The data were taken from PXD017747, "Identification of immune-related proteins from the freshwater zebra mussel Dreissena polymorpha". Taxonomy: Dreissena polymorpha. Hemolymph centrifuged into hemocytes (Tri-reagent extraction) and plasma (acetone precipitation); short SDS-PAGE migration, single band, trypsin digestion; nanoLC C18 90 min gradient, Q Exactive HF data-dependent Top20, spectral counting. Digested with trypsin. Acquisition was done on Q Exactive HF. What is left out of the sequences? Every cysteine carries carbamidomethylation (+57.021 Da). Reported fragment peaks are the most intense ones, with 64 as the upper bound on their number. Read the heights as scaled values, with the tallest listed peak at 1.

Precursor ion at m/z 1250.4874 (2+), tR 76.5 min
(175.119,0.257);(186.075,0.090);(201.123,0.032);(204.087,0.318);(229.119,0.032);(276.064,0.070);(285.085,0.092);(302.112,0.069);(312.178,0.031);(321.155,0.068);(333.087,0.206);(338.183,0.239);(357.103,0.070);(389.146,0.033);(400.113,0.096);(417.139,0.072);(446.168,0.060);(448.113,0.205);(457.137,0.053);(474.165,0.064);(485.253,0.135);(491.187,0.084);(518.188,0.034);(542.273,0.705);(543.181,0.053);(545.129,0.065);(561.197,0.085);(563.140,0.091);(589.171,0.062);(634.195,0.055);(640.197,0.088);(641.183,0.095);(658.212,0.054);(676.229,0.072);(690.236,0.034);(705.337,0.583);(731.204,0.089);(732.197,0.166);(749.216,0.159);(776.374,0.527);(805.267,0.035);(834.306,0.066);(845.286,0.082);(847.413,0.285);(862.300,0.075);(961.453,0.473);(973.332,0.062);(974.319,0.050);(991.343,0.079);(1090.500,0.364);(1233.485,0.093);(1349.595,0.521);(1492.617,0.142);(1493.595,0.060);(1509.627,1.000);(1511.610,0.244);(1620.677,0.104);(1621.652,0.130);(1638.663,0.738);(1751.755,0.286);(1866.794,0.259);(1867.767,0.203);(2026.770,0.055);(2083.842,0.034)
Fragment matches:
y1 +R: 175.119
y2 +Y: 338.183
y3 +F: 485.253
y4 +G: 542.273
y5 +Y: 705.337
y6 +A: 776.374
y7 +A: 847.413
y8 +N: 961.453
y9 +E: 1090.500
y11 +VC: 1349.595
y12 +C: 1509.627
y13 +E: 1638.663
y14 +L: 1751.755
y15 +D: 1866.794
y17 +GC: 2083.842
b2 +WD: 302.112
b3 +D: 417.139
b4 +G: 474.165
b5 +C: 634.195
b6 +D: 749.216
b7 +L: 862.300
b8 +E: 991.343
y2-NH3: 321.155
y10-NH3: 1233.485
y12-NH3: 1492.617
y13-H2O: 1620.677
y13-NH3: 1621.652
b6-H2O: 731.204
b8-H2O: 973.332
a3: 389.146
a4: 446.168
a7: 834.306
int. DL-CO: 201.123
int. DL: 229.119
int. CD: 276.064
int. DGC: 333.087
int. DDGC: 448.113
int. CDLE: 518.188
Leading candidate: WDDGCDLECVCENAAYGFYR, almost certain, 99%
PTMs: only the fixed ones | Precursor error: +1.5 ppm | Share of listed intensity explained: 78% | From protein: Uncharacterized protein (DPMN_176532, A0A9D4E9N2) | Observed mass: 2498.960 Da